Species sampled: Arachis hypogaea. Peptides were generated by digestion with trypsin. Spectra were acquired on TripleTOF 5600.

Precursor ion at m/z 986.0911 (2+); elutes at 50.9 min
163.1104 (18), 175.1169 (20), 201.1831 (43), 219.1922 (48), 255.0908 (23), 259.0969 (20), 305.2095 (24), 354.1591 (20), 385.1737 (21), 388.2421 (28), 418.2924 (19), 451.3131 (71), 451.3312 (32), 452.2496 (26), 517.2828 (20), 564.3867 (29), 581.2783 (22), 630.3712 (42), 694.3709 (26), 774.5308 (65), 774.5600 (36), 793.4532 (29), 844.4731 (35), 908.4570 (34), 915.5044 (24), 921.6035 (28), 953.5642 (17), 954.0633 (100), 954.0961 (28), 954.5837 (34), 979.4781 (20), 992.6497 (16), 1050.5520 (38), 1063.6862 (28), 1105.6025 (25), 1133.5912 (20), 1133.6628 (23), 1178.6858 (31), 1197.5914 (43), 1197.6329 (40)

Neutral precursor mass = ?
1970.168 Da [(m/z − 1.00728) × 2].

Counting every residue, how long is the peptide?
The peptide has 12 residues.

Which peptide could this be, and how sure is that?
[iTRAQ8plex]-M[Oxidation]ELVDAAFPLLK[iTRAQ8plex] (0.99)

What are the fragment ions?
451.3131 (y1) | 452.2496 (b1) | 694.3709 (b3) | 774.5308 (y4) | 793.4532 (b4) | 844.4731 (b5-CH4SO) | 908.4570 (b5) | 915.5044 (b6-CH4SO) | 921.6035 (y5) | 992.6497 (y6) | 1050.5520 (b7) | 1063.6862 (y7) | 1178.6858 (y8) | 1197.6329 (b8)

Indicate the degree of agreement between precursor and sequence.
The theoretical m/z is 986.0759, which gives an error of +15.4 ppm.

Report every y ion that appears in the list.
y1, y4, y5, y6, y7 and y8.

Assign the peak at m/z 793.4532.
At m/z 793.4532: b4, corresponding to the first 4 residues (MELV), charge 1+.